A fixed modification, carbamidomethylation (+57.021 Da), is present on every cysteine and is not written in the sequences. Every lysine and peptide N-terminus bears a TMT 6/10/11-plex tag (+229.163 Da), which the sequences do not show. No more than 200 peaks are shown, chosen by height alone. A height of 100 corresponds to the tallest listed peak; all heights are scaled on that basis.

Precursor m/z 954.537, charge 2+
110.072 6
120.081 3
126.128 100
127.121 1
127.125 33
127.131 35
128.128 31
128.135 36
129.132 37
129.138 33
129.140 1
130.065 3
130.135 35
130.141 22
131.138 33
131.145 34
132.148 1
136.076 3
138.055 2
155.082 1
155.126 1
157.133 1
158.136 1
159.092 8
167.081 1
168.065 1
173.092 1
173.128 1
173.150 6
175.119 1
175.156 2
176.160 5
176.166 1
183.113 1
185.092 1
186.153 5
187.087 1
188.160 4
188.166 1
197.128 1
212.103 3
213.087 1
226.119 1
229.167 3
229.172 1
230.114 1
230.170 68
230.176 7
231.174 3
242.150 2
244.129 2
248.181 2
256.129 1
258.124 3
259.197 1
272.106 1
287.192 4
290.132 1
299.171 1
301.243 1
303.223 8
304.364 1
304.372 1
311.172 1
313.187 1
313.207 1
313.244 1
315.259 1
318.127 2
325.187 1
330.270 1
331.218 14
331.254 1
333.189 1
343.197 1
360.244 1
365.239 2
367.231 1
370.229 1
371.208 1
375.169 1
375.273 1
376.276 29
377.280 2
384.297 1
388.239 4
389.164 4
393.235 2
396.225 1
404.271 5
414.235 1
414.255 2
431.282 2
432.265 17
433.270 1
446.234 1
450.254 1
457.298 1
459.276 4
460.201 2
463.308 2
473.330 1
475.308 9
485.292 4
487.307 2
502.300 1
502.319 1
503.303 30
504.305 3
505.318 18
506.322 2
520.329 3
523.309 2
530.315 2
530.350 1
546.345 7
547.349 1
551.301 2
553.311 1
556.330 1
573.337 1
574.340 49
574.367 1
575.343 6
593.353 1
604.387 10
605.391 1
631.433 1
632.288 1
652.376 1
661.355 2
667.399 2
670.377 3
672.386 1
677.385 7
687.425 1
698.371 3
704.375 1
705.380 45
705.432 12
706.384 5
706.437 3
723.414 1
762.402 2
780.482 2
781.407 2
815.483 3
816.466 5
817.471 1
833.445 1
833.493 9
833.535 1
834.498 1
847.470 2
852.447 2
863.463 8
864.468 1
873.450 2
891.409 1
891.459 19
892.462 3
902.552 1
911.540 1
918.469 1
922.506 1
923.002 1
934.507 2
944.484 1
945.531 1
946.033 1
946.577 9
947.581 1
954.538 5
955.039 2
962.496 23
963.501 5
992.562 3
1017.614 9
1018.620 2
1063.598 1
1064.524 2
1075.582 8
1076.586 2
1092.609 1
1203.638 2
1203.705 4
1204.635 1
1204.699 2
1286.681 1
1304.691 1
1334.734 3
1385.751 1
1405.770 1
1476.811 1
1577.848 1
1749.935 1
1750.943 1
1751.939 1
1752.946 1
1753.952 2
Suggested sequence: TTAAMWALQTVEK (confident, 99%)
Modified residues: only the fixed ones | Calculated monoisotopic mass: 1907.0592 Da | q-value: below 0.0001 | Protein match: Transmembrane protein 205 (TMEM205, Q6UW68) | Residues: 110-122 | Protein's organism: Homo sapiens | Residues the ladder does not order: none
Ions assigned:
- y1, 376.28
- y2, 505.32
- y3, 604.39
- y4, 705.43
- y5, 833.49
- y6, 946.58
- y7, 1017.61
- y9, 1334.73
- y10, 1405.77
- y11, 1476.81
- y12, 1577.85
- b1, 331.22
- b2, 432.27
- b3, 503.30
- b4, 574.34
- b5, 705.38
- b6, 891.46
- b7, 962.50
- b8, 1075.58
- b9, 1203.64
- b10, 1304.69
- y2-18, 487.31
- y4-18, 687.43
- y5-18, 815.48
- y5-17, 816.47
- b2-18, 414.26
- b3-18, 485.29
- b4-18, 556.33
- b6-18, 873.45
- b7-18, 944.48
- b10-18, 1286.68
- b11-18, 1385.75
- a1, 303.22
- a2, 404.27
- a3, 475.31
- a4, 546.35
- a5, 677.39
- a6, 863.46
- a7, 934.51
- parent-18^2+, 945.53
- parent^2+, 954.54
- internal-TA-18, 155.08
- internal-TA, 173.09
- internal-QT-18, 212.10
- internal-TAA-18, 226.12
- internal-QT, 230.11
- internal-LQ, 242.15
- internal-TAA, 244.13
- internal-WA, 258.12
- internal-MW-28, 290.13
- internal-ALQ, 313.19
- internal-MW, 318.13
- internal-LQT-18, 325.19
- internal-LQT, 343.20
- internal-WAL, 371.21
- internal-TAAM, 375.17
- internal-AMW, 389.16
- internal-ALQT, 414.24
- internal-AAMW, 460.20
- imm W, 159.09
- whole tag, 230.17
- reporter ion, 126.13
- reporter ion, 127.12
- reporter ion, 127.13
- reporter ion, 127.13
- reporter ion, 128.13
- reporter ion, 128.14
- reporter ion, 129.13
- reporter ion, 129.14
- reporter ion, 129.14
- reporter ion, 130.14
- reporter ion, 130.14
- reporter ion, 131.14
- reporter ion, 131.15
- reporter ion M+1, 132.15
- whole tag M+1, 231.17
- y1 M+1, 377.28
- b2 M+1, 433.27
- b3 M+1, 504.31
- y2 M+1, 506.32
- a4 M+1, 547.35
- b4 M+1, 575.34
- y3 M+1, 605.39
- b5 M+1, 706.38
- y4 M+1, 706.44
- y5-17 M+1, 817.47
- y5 M+1, 834.50
- a6 M+1, 864.47
- b6 M+1, 892.46
- parent-18^2+ M+1, 946.03
- y6 M+1, 947.58
- parent^2+ M+1, 955.04
- b7 M+1, 963.50
- y7 M+1, 1018.62
- b8 M+1, 1076.59
- b9 M+1, 1204.64

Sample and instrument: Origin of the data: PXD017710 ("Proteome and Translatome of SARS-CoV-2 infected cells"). Taxonomy: Homo sapiens. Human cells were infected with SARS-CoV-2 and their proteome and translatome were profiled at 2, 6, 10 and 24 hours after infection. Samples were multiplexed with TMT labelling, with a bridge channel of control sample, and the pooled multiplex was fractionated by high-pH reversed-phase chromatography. The proteins had been digested by trypsin. Instrument used: Q Exactive HF. Fragmentation used: HCD.